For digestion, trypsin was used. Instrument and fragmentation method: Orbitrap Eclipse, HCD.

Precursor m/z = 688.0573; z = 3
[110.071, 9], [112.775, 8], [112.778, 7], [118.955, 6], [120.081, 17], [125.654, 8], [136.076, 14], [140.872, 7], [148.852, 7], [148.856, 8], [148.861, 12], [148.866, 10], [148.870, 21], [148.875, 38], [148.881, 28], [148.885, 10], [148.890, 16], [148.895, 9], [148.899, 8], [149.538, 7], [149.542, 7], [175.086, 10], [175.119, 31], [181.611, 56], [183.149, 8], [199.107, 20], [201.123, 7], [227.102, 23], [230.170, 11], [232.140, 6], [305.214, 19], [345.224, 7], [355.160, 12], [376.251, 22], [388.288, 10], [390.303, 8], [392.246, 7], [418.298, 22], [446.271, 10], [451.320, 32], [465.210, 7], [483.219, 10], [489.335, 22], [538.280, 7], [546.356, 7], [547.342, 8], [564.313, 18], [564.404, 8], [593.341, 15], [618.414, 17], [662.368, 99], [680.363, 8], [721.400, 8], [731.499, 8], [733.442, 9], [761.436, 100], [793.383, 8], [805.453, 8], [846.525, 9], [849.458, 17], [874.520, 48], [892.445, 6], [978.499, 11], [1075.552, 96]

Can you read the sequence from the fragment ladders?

The precursor's neutral mass is 2061.150 Da, given m/z 688.0573 and charge 3+.

For the y series, read from the C-terminus and start from water plus a proton (19.018):
y1 175.119: +156.101 = R
y2 232.140: +57.021 = G
y3 345.224: +113.084 = L/I
y4 446.271: +101.047 = T
y5 593.341: +147.070 = F
y6 721.400: +128.059 = Q
y7 849.458: +128.058 = Q
y8 978.499: +129.041 = E
y9 1075.552: +97.053 = P
Going from the last y ion to the whole peptide (MH+): 986.61 = a stretch of undetermined residues

Take a proton (1.007) as the start and read the b series from the N-terminus:
b1 418.298: +417.291 = L/I with the terminal +304.21
b2 547.342: +129.044 = E
b3 662.368: +115.026 = D
b4 761.436: +99.068 = V
b5 874.520: +113.084 = L/I

Across the two ladders, b 874.520 to the complement of y 1075.552: 113.09 = L/I

Record: peptide [+304.2071]-LEDVLIPEQQFTLGR, matched; mass 2061.143 Da, calculated. Telling L from I takes more than these masses.

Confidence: 99%
Annotation: imm(F) 120.081, y1 175.119, internal PE-CO 199.107, internal PE 227.102, y2 232.140, cleaved tag 305.214, y3 345.224, internal PEQ 355.160, a1 390.303, b1 418.298, y4 446.271, internal PEQQ 483.219, y9^2+ 538.280, b2 547.342, y5 593.341, b3 662.368, y6 721.400, a4 733.442, b4 761.436, a5 846.525, y7 849.458, b5 874.520, y8 978.499, y9 1075.552